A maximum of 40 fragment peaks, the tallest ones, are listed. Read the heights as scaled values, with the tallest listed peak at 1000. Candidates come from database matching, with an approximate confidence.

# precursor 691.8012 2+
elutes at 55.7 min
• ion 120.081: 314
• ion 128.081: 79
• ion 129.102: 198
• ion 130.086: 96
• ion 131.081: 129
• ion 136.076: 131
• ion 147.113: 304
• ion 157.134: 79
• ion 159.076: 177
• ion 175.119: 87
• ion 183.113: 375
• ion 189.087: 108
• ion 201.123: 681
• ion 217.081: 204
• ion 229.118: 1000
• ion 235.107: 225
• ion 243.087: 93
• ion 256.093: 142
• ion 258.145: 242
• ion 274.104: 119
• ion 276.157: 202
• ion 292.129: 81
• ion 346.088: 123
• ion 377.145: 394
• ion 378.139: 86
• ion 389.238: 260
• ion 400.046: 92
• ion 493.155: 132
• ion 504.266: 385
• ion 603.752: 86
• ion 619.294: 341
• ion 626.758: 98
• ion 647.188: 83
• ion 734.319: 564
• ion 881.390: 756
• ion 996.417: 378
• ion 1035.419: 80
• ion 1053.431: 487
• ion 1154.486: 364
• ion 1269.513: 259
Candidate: IDTGN[+0.9840]FDDDLEK (99%)
Modified residues: deamidation on N5
Chemical formula: C58H87N13O26
Cleavages seen: 11 of 11
Species: Echinicola pacifica
Precursor neutral mass: 1381.588 Da
Ion assignments: 120.081 = imm. F, 129.102 = y(1)-H2O, 130.086 = y(1)-NH3, 131.081 = int(TG-CO), 147.113 = y(1), 159.076 = int(TG), 189.087 = int(DT-CO), 201.123 = a(2), 217.081 = int(DT), 229.118 = b(2), 256.093 = int(DTG-H2O), 258.145 = y(2)-H2O, 274.104 = int(DTG), 276.157 = y(2), 346.088 = int(DDD), 389.238 = y(3), 493.155 = int(N[+0.9840]FDD), 504.266 = y(4), 619.294 = y(5), 734.319 = y(6), 881.390 = y(7), 996.417 = y(8), 1035.419 = y(9)-H2O, 1053.431 = y(9), 1154.486 = y(10), 1269.513 = y(11)

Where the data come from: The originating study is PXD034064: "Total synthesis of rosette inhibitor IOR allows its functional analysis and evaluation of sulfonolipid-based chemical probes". Digestion protease: trypsin.